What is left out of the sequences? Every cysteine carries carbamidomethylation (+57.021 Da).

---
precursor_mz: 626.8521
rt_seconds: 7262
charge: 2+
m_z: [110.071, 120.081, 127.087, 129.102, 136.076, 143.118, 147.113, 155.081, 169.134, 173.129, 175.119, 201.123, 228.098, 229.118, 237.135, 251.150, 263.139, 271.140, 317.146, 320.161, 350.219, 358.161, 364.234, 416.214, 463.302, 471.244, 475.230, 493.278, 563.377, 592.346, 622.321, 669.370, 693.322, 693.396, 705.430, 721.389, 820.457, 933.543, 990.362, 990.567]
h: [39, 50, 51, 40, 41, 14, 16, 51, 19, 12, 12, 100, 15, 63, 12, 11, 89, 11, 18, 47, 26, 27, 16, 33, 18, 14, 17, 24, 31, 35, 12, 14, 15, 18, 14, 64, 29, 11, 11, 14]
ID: VEELLHVIGPF (99%)
Chemical formula: C60H93N13O16 | Mass error: +2.7 ppm | Bond coverage: 8 of 10 | Protein: Acyl-CoA-binding domain-containing protein 5 (ACBD5, P07106) | Residues: 135-145 | Species: Bos taurus | Precursor neutral mass: 1251.690 Da | Residues whose order the peaks leave open: V1-E2, P10-F11
Peak annotations: 110.071 H immonium, 120.081 F immonium, 127.087 GP-CO internal, 155.081 GP internal, 201.123 a2, 229.118 b2, 237.135 HV internal, 251.150 LH internal, 263.139 y2, 320.161 y3, 350.219 LHV internal, 358.161 b3, 364.234 LLH internal, 463.302 LLHV internal, 471.244 b4, 493.278 ELLH internal, 669.370 y6, 693.396 a6, 721.389 b6, 820.457 b7, 933.543 b8, 990.567 b9

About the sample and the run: Taxon: Bos taurus. Recorded for this sample: material: rod outer segment membranes. Digestion of the proteins employed trypsin. The peptide ions were fragmented by HCD; the mass spectrometer was Orbitrap Exploris 480.